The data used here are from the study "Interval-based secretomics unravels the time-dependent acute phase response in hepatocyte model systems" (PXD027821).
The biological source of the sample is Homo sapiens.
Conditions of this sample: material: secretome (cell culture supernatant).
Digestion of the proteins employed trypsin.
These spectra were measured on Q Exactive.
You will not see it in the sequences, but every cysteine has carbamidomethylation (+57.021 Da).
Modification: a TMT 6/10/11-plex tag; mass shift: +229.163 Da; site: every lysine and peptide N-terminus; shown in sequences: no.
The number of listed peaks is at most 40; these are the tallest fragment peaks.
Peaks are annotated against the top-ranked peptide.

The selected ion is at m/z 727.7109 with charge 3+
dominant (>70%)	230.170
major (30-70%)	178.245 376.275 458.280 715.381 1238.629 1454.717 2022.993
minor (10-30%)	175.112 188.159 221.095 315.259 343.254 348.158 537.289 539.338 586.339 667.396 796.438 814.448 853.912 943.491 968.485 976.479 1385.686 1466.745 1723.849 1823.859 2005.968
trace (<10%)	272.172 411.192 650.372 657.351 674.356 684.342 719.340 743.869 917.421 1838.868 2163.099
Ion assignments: 376.275 [y1] | 539.338 [y2] | 667.396 [y3] | 796.438 [y4] | 968.485 [y6] | 1238.629 [y9] | 684.342 [y10++] | 1466.745 [y11] | 1723.849 [y13] | 1838.868 [y14] | 343.254 [b1] | 458.280 [b2] | 586.339 [b3] | 715.381 [b4] | 814.448 [b5] | 943.491 [b6] | 1385.686 [b11] | 650.372 [y3-NH3] | 853.912 [y13-NH3++] | 315.259 [a1] | 230.170 [whole tag]
Call: LDQEVEGGRGDEQYK, probability 99%
Modifications: only the fixed ones
Chemical formula: C87[13C]8H151N23[15N]2O33
Calculated mass: 2180.1115 Da
Matched intensity: 63%
Bonds covered: 11 of 14
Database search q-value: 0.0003
Observed mass: 2180.111 Da